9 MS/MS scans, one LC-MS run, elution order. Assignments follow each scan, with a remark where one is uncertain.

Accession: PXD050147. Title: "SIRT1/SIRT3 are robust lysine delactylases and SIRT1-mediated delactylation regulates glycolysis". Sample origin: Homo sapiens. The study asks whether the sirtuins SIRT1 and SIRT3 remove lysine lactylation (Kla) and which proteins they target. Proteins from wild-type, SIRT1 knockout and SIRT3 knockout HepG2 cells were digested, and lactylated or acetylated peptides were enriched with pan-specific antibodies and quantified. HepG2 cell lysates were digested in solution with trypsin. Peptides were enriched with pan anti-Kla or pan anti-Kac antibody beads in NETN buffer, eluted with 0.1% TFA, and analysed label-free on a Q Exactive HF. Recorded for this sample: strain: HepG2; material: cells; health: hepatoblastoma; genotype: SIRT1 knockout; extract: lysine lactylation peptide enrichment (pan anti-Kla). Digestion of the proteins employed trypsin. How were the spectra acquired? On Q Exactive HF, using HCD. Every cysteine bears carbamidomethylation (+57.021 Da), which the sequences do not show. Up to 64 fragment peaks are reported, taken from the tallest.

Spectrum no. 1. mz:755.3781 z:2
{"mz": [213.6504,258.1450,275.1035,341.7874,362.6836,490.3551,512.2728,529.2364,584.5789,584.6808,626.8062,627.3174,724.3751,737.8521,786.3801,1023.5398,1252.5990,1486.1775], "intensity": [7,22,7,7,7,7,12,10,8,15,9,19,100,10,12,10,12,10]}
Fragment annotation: b2+ = 258.1450, y11++ = 512.2728, y14++ = 626.8062, y6+ = 627.3174, y7+ = 724.3751, b9+ = 786.3801, y11+ = 1023.5398, y14+ = 1252.5990
Best hit: GK[Lactyl]GGN[Deamidated]GGGKPPSGPNR
Estimated confidence: toss-up
Observed mass: 1508.742 Da

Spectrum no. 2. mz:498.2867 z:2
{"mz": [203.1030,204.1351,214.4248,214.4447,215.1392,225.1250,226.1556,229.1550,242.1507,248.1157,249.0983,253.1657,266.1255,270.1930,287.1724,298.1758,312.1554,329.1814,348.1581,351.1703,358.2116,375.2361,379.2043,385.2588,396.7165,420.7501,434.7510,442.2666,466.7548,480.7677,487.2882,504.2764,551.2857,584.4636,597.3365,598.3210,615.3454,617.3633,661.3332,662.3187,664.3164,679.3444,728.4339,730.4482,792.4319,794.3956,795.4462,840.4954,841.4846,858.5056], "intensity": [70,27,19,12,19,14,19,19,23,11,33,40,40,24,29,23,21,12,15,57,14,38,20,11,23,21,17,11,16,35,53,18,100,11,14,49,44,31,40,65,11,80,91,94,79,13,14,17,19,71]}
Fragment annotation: b2-H2O+ = 248.1157, b2-NH3+ = 249.0983, b2+ = 266.1255, y2-NH3+ = 358.2116, y2+ = 375.2361, y6-H2O++ = 420.7501, y3+ = 504.2764, y4+ = 617.3633, y5+ = 730.4482, y6-H2O+ = 840.4954, y6-NH3+ = 841.4846, y6+ = 858.5056
Best hit: HQLLEK[Lactyl]R
Estimated confidence: very likely
Molecular formula: C43H74N14O13
Theoretical neutral mass: 994.5560 Da
Error: +2.9 ppm
Intensity explained: 25%
Observed mass: 994.559 Da

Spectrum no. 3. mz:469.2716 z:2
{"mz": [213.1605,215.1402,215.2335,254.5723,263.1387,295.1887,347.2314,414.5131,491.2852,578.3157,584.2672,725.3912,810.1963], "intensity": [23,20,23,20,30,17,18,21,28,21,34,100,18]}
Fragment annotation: b2+ = 213.1605, y2+ = 347.2314, y4+ = 491.2852, y5+ = 578.3157, y6+ = 725.3912
Best hit: LVFSGSK[Lactyl]K
Estimated confidence: likely
Close rivals: LVFSGSKK[Lactyl] (long shot)
Localization is not certain.
Observed mass: 936.529 Da

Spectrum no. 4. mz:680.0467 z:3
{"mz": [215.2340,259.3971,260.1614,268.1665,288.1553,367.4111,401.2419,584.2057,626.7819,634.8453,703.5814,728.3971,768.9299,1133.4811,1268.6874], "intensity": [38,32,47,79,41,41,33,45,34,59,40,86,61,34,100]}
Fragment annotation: a2+ = 260.1614, int PAV = 268.1665, b2+ = 288.1553, b3+ = 401.2419, y12++ = 634.8453, y7+ = 728.3971, y12+ = 1268.6874
Best hit: K[Lactyl]SLTPAVPVESKPDKPSGK with an M+1 precursor
Estimated confidence: toss-up
Observed mass: 2037.118 Da (M+1 peak)

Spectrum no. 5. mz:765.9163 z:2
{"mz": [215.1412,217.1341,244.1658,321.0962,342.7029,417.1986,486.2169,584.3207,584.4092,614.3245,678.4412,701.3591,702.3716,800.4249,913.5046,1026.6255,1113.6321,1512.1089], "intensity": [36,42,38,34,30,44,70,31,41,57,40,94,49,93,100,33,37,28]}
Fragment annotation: b3+ = 417.1986, b4-H2O+ = 486.2169, y6+ = 614.3245, y7+ = 701.3591, y8+ = 800.4249, y9+ = 913.5046, y11+ = 1113.6321
Best hit: TDK[Lactyl]SILVSPTGPSR with an M+1 precursor
Estimated confidence: toss-up
Observed mass: 1529.818 Da (M+1 peak)

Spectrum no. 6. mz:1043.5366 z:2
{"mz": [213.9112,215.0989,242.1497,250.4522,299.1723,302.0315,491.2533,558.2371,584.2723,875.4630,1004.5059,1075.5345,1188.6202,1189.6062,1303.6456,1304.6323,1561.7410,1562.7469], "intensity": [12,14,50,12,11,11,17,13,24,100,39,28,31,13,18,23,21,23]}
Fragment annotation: b2+ = 242.1497, int QLG = 299.1723, y4+ = 491.2533, y7+ = 875.4630, y8+ = 1004.5059, y9+ = 1075.5345, y10+ = 1188.6202, y11+ = 1303.6456, y13+ = 1561.7410, y13+ M+1 = 1562.7469
Best hit: LQLGIEEDLAEPSK[Lactyl]SQTR
Estimated confidence: toss-up
Observed mass: 2085.059 Da

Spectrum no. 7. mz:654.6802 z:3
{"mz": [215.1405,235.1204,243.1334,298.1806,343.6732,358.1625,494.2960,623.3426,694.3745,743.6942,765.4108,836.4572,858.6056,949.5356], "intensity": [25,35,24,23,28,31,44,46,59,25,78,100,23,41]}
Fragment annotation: a2+ = 215.1405, b2+ = 243.1334, b3+ = 358.1625, y3+ = 494.2960, y4+ = 623.3426, y5+ = 694.3745, y6+ = 765.4108, y7+ = 836.4572, y8+ = 949.5356
Best hit: IEDLSQQAQLAAAEK[Lactyl]FK
Estimated confidence: likely
Observed mass: 1961.019 Da

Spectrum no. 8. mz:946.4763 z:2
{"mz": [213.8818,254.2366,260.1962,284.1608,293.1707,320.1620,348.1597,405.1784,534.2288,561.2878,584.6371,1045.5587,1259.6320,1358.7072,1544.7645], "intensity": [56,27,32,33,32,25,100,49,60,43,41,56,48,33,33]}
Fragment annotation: y2+ = 260.1962, b2-CH4SO+ = 284.1608, a2+ = 320.1620, b2+ = 348.1597, b3+ = 405.1784, b4+ = 534.2288, y5+ = 561.2878, y10+ = 1045.5587, y12+ = 1259.6320, y13+ = 1358.7072, y15+ = 1544.7645
Best hit: M[Oxidation]K[Lactyl]GEVDVSLANVEGDLK
Estimated confidence: toss-up
Observed mass: 1890.938 Da

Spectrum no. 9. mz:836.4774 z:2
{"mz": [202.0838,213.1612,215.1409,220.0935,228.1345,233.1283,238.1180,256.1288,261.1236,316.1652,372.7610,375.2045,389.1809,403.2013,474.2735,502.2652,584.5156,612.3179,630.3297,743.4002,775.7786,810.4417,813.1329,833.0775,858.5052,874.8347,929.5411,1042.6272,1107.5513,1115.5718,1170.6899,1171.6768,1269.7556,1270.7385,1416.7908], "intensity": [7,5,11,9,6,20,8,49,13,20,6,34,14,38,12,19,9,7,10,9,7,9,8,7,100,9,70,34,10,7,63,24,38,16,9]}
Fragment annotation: a3+ = 228.1345, b3-H2O+ = 238.1180, b3+ = 256.1288, int PAF = 316.1652, a4+ = 375.2045, b4+ = 403.2013, a5+ = 474.2735, b5+ = 502.2652, b6-H2O+ = 612.3179, b6+ = 630.3297, b7+ = 743.4002, y7+ = 858.5052, y8+ = 929.5411, y9+ = 1042.6272, y10+ = 1170.6899, y11+ = 1269.7556
Best hit: SPAFVQLAPLSSK[Lactyl]VR
Estimated confidence: toss-up
Observed mass: 1670.940 Da